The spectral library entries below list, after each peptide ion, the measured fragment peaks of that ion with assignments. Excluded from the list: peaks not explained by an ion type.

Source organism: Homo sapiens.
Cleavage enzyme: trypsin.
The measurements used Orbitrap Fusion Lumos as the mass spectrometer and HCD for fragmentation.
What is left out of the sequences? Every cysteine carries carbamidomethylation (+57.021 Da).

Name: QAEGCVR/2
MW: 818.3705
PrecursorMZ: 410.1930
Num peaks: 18
133.042 12 immonium C(cam)
158.092 14 y(1)-NH3
172.107 14 a(2)
175.118 77 y(1)
182.092 22 b(2)-H2O
183.076 27 b(2)-NH3
200.102 6 b(2)
257.161 12 y(2)-NH3
274.187 29 y(2)
312.119 8 b(3)-NH3
401.188 60 parent-H2O(2+)
417.189 5 y(3)-NH3
434.218 17 y(3)
491.240 100 y(4)
528.187 6 b(5)-H2O
602.270 46 y(5)-H2O
620.283 90 y(5)
691.320 30 y(6)
Probability: 0.99